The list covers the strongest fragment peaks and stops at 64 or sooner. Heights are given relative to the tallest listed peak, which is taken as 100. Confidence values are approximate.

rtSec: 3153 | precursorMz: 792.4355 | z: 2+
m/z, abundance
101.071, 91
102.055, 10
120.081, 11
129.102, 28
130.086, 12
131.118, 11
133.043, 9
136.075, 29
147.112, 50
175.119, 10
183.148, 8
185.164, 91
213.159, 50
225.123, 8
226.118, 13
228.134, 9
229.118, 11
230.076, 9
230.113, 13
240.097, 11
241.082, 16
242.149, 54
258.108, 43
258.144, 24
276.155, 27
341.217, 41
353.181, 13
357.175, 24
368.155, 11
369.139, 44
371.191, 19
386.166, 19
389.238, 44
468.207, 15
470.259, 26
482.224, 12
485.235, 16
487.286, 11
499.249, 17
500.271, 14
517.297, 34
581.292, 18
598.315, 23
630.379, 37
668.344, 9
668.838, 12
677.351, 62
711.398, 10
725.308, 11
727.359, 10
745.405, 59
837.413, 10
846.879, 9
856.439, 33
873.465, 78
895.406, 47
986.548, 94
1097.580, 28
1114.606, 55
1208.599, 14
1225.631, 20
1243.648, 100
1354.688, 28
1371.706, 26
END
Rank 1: VLQEQLQDLQLEK
Confidence: 99%
Runners-up: none
Modifications: none
Theoretical neutral mass: 1582.8566 Da
Precursor error: -0.1 ppm
Share of listed intensity explained: 81%
Neutral mass: 1582.856 Da
Order not shown by the fragments: V1-L2
Matched peaks: [(101.071, "Q immonium"), (102.055, "E immonium"), (129.102, "y1-H2O"), (130.086, "y1-NH3"), (147.112, "y1"), (185.164, "a2"), (213.159, "b2"), (229.118, "internal-DL"), (230.113, "internal-QE-CO"), (240.097, "internal-QE-H2O"), (242.149, "internal-LQ"), (258.108, "internal-QE"), (258.144, "y2-H2O"), (276.155, "y2"), (341.217, "b3"), (353.181, "internal-LQE-H2O"), (357.175, "internal-LQD"), (368.155, "internal-QEQ-H2O"), (371.191, "internal-LQE"), (386.166, "internal-QEQ"), (389.238, "y3"), (470.259, "b4"), (485.235, "internal-QLQD"), (499.249, "internal-LQEQ"), (500.271, "y4-NH3"), (517.297, "y4"), (581.292, "b5-NH3"), (598.315, "b5"), (630.379, "y5"), (677.351, "y11-H2O 2+"), (711.398, "b6"), (745.405, "y6"), (856.439, "y7-NH3"), (873.465, "y7"), (986.548, "y8"), (1097.580, "y9-NH3"), (1114.606, "y9"), (1225.631, "y10-H2O"), (1243.648, "y10"), (1354.688, "y11-NH3"), (1371.706, "y11")]

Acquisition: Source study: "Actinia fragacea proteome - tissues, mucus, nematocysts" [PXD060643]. The sample analysed here came from Actinia fragacea. Sample details: material: nematocysts; extract: SDT buffer protein extract, trypsin digest. Proteolysis: trypsin. The mass spectrometer was Q Exactive HF.